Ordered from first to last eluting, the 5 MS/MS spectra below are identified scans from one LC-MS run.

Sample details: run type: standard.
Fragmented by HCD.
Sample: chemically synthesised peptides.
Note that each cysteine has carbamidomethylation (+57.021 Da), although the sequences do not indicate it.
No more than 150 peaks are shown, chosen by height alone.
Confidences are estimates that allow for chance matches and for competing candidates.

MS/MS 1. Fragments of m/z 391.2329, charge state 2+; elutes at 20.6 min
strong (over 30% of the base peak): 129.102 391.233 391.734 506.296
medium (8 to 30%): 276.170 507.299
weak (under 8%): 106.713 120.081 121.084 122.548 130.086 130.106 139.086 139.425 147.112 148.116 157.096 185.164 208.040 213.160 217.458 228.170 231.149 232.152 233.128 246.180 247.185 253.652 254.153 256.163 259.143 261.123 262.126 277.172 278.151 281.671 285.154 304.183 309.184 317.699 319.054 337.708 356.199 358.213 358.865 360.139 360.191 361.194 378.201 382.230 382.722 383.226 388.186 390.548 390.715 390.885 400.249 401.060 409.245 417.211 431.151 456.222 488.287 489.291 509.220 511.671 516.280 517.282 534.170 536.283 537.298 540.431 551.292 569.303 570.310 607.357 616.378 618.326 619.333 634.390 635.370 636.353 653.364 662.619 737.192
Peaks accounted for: 391.23 parent²⁺, 506.30 y4, 129.10 y1-H2O, 391.73 parent²⁺ 13C, 276.17 b2, 507.30 y4 13C, 360.19 internal-PYV, 120.08 F immonium, 246.18 y2, 147.11 y1, 261.12 internal-PY, 634.39 y5, 259.14 b2-NH3, 277.17 b2 13C, 130.11 y1-H2O 13C, 130.09 y1-NH3, 317.70 y5²⁺, 409.25 y3, 382.72 parent-NH3²⁺, 488.29 y4-H2O, 361.19 internal-PYV 13C, 618.33 b5-NH3, 233.13 internal-PY-CO, 536.28 b4, 309.18 y5-NH3²⁺, 247.19 y2 13C, 382.23 parent-H2O²⁺, 253.65 y4²⁺, 619.33 b5-NH3 13C, 262.13 internal-PY 13C, 228.17 y2-H2O, 383.23 parent-NH3²⁺ 13C, 489.29 y4-H2O 13C, 356.20 b3-NH3, 121.08 F immonium 13C, 148.12 y1 13C
Leading candidate: FKPYVK
ID confidence: 99%
Other possibilities: -
Calculated mass: 780.4534 Da | Precursor mass error: -2.8 ppm | Precursor neutral mass: 780.451 Da

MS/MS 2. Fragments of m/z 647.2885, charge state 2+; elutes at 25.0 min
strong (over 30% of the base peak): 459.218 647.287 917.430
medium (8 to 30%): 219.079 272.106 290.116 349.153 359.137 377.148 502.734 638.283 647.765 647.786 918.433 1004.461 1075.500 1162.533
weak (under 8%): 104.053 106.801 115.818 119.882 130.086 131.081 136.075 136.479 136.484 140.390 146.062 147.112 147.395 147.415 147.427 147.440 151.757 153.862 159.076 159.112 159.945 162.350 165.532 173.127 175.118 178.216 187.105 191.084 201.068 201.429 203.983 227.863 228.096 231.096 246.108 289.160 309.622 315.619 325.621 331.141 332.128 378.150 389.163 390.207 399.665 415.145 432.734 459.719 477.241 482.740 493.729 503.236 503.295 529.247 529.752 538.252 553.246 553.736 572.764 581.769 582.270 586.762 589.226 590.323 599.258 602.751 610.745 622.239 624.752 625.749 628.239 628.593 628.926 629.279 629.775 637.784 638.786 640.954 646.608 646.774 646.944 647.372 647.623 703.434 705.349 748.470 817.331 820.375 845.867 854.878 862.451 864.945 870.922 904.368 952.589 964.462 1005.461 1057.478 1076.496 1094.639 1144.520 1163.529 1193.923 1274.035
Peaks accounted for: 917.43 y9, 647.29 parent²⁺, 459.22 y9²⁺, 377.15 b4, 1004.46 y10, 638.28 parent-H2O²⁺, 1075.50 y11, 502.73 y10²⁺, 918.43 y9 13C, 219.08 b2, 272.11 b3-H2O, 1162.53 y12, 359.14 b4-H2O, 290.12 b3, 349.15 a4, 477.24 y5, 638.79 parent-H2O²⁺ 13C, 590.32 y6, 191.08 a2, 459.72 y9²⁺ 13C, 581.77 y12²⁺, 820.38 y8, 104.05 M immonium, 705.35 y7, 1005.46 y10 13C, 1076.50 y11 13C, 572.76 y12-H2O²⁺, 538.25 y11²⁺, 1163.53 y12 13C, 529.25 y11-H2O²⁺, 246.11 internal-SAS, 390.21 y4, 159.08 internal-SA, 201.07 b2-H2O, 289.16 y3, 503.24 y10²⁺ 13C, 817.33 b8, 378.15 b4 13C, 493.73 y10-H2O²⁺, 1144.52 y12-H2O, 415.15 internal-SPDD, 1057.48 y11-H2O, 904.37 b9, 228.10 internal-SAS-H2O, 175.12 y1, 589.23 b6, 629.28 internal-PDDLST, 582.27 y12²⁺ 13C, 529.75 y11-H2O²⁺ 13C, 131.08 internal-SA-CO
Leading candidate: MSASPDDLSTGGR
ID confidence: 99%
Other possibilities: -
Calculated mass: 1292.5667 Da | Precursor mass error: -3.3 ppm | Precursor neutral mass: 1292.562 Da

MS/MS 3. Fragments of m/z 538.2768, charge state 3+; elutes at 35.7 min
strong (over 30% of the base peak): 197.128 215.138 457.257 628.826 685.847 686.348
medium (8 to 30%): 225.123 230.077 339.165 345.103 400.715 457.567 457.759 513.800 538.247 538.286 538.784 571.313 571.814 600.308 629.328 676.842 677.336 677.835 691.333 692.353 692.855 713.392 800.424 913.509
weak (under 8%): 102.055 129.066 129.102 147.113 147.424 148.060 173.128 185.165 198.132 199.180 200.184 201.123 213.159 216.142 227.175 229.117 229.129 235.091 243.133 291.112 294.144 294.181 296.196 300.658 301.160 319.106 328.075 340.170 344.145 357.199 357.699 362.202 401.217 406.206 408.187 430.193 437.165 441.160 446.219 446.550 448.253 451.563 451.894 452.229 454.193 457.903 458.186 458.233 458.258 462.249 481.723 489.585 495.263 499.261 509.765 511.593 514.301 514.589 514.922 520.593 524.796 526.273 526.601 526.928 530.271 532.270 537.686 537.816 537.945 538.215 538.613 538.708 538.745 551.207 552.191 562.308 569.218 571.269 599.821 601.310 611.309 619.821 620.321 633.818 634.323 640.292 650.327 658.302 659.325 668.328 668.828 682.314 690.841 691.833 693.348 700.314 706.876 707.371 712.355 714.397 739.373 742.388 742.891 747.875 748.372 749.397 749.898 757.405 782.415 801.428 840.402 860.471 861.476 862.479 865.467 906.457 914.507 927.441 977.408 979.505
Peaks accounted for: 685.85 y12²⁺, 686.35 y12²⁺ 13C, 628.83 y11²⁺, 457.26 y8²⁺, 215.14 a2, 571.31 y10²⁺, 677.34 y12-NH3²⁺, 600.31 y5, 800.42 y7, 400.72 y7²⁺, 629.33 y11²⁺ 13C, 571.81 y10²⁺ 13C, 513.80 y9²⁺, 225.12 b2-H2O, 457.57 y12³⁺, 713.39 y6, 339.17 b3-H2O, 676.84 y12-H2O²⁺, 913.51 y8, 677.84 y12-NH3²⁺ 13C, 457.76 y8²⁺ 13C, 345.10 internal-NDD, 230.08 internal-ND, 300.66 y5²⁺, 457.90 y12³⁺ 13C, 243.13 b2, 801.43 y7 13C, 401.22 y7²⁺ 13C, 514.30 y9²⁺ 13C, 458.19 internal-INDD, 569.22 b5-H2O, 201.12 internal-IS, 173.13 internal-IS-CO, 601.31 y5 13C, 357.20 y6²⁺, 454.19 b4-H2O, 619.82 y11-H2O²⁺, 199.18 internal-II-CO, 495.26 y13³⁺, 914.51 y8 13C, 499.26 y4, 147.11 y1, 700.31 b6, 344.15 internal-DDI, 742.39 y13²⁺, 362.20 y3, 620.32 y11-H2O²⁺ 13C, 532.27 parent-H2O³⁺, 216.14 a2 13C, 448.25 y8-H2O²⁺, 458.23 y12³⁺ 13C2, 714.40 y6 13C, 129.10 y1-H2O, 742.89 y13²⁺ 13C, 562.31 y10-H2O²⁺, 227.18 internal-II, 229.12 internal-DI, 357.70 y6²⁺ 13C, 301.16 y5²⁺ 13C, 102.06 a1, 340.17 b3-H2O 13C, 782.42 y7-H2O
Leading candidate: EINDDIISITHNTK
ID confidence: 99%
Other possibilities: -
Calculated mass: 1611.8104 Da | Precursor mass error: -1.1 ppm | Precursor neutral mass: 1611.809 Da

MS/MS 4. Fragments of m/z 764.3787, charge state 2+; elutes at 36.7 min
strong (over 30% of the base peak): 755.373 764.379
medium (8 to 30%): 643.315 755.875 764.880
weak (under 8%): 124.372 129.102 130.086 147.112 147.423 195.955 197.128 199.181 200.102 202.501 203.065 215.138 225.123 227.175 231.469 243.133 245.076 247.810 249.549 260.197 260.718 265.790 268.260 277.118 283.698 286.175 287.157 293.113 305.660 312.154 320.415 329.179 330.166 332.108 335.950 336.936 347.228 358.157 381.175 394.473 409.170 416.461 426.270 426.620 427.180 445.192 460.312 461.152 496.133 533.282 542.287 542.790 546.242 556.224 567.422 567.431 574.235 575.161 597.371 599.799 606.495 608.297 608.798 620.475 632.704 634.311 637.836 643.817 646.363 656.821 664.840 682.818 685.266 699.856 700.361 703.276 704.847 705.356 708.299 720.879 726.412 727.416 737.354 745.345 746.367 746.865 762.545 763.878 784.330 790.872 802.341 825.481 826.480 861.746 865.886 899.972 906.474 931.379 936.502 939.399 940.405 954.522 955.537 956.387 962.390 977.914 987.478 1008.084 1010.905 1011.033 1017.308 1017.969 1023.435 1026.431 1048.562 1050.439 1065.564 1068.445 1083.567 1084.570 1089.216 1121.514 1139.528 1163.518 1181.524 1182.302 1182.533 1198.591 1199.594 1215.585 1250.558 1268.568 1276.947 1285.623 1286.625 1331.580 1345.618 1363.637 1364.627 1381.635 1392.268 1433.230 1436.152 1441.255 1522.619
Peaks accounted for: 764.38 parent²⁺, 755.37 parent-H2O²⁺, 764.88 parent²⁺ 13C, 643.32 y11²⁺, 755.88 parent-H2O²⁺ 13C, 1285.62 y11, 215.14 a2, 726.41 y6, 825.48 y7, 954.52 y8, 347.23 y3, 699.86 y12²⁺, 1083.57 y9, 147.11 y1, 643.82 y11²⁺ 13C, 597.37 y5, 243.13 b2, 1198.59 y10, 460.31 y4, 542.29 y9²⁺, 1181.52 b10, 260.20 y2, 599.80 y10²⁺, 1286.63 y11 13C, 427.18 b4-H2O, 1363.64 b12-H2O, 685.27 b6-H2O, 225.12 b2-H2O, 445.19 b4, 703.28 b6, 1068.45 b9, 1268.57 b11, 1250.56 b11-H2O, 1381.64 b12, 634.31 y11-H2O²⁺, 574.24 b5, 556.22 b5-H2O, 129.10 y1-H2O, 312.15 b3-H2O, 1163.52 b10-H2O, 533.28 y9-H2O²⁺, 802.34 b7, 332.11 internal-SDE, 245.08 internal-DE, 461.15 internal-SDEE, 700.36 y12²⁺ 13C, 1199.59 y10 13C, 203.07 internal-SD, 1084.57 y9 13C, 330.17 b3, 130.09 y1-NH3, 931.38 b8, 1050.44 b9-H2O, 542.79 y9²⁺ 13C, 784.33 b7-H2O, 727.42 y6 13C, 826.48 y7 13C, 1182.53 b10 13C, 546.24 a5, 358.16 internal-EEV
Leading candidate: ELSDEEVEHLSLK
ID confidence: 99%
Other possibilities: -
Calculated mass: 1526.7464 Da | Precursor mass error: -2.3 ppm | Precursor neutral mass: 1526.743 Da

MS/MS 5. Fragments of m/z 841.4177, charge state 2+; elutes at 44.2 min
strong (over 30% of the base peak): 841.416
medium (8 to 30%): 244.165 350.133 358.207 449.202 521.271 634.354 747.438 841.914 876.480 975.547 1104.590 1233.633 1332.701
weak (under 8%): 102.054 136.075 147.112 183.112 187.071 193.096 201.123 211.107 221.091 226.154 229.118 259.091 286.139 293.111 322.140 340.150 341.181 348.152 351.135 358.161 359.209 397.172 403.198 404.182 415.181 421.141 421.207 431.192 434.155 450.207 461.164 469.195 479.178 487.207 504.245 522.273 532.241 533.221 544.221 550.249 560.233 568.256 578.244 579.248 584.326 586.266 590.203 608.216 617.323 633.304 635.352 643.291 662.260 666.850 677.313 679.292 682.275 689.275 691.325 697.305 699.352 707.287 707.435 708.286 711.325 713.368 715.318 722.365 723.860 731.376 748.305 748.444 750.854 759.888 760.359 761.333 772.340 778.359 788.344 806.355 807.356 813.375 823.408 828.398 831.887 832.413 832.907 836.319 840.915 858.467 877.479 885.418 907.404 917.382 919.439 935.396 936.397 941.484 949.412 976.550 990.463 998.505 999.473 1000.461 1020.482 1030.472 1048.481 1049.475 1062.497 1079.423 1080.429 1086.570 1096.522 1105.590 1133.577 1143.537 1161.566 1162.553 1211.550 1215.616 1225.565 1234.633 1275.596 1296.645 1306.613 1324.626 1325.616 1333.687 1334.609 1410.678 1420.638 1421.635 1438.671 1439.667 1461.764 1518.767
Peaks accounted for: 841.42 parent²⁺, 1233.63 y10, 876.48 y7, 350.13 b3, 1104.59 y9, 841.91 parent²⁺ 13C, 975.55 y8, 358.21 y3, 634.35 y5, 521.27 y4, 449.20 b4, 244.17 y2, 1332.70 y11, 747.44 y6, 806.36 b7, 707.29 b6, 832.41 parent-H2O²⁺, 578.24 b5, 1048.48 b9, 1161.57 b10, 421.21 a4, 1324.63 b11, 221.09 b2, 935.40 b8, 1438.67 b12, 136.08 Y immonium, 1234.63 y10 13C, 286.14 internal-GEV, 560.23 b5-H2O, 229.12 internal-EV, 689.28 b6-H2O, 550.25 a5, 1518.77 y13, 877.48 y7 13C, 1105.59 y9 13C, 778.36 a7, 731.38 y12²⁺, 788.34 b7-H2O, 832.91 parent-H2O²⁺ 13C, 358.16 internal-EVE, 415.18 internal-GEVE, 1215.62 y10-H2O, 679.29 a6, 322.14 a3, 976.55 y8 13C, 666.85 y11²⁺, 341.18 y3-NH3, 187.07 internal-GE, 1086.57 y9-H2O, 635.35 y5 13C, 201.12 internal-EV-CO, 907.40 a8, 1020.48 a9, 1030.47 b9-H2O, 522.27 y4 13C, 917.38 b8-H2O, 748.44 y6 13C, 617.32 y10²⁺, 1439.67 b12 13C, 1306.61 b11-H2O, 226.15 y2-H2O, 759.89 y13²⁺, 259.09 internal-EE, 431.19 b4-H2O, 858.47 y7-H2O, 340.15 internal-EVE-H2O, 807.36 b7 13C, 936.40 b8 13C, 147.11 y1, 579.25 b5 13C, 504.25 y4-NH3, 1410.68 a12, 102.05 E immonium, 351.14 b3 13C, 1421.64 b12-NH3, 450.21 b4 13C, 1133.58 a10, 193.10 a2, 359.21 y3 13C, 722.37 y12-H2O²⁺, 211.11 internal-EV-H2O, 708.29 b6 13C
Leading candidate: YGEVEEVEILYNPK
ID confidence: 99%
Other possibilities: -
Calculated mass: 1680.8247 Da | Precursor mass error: -2.3 ppm | Precursor neutral mass: 1680.821 Da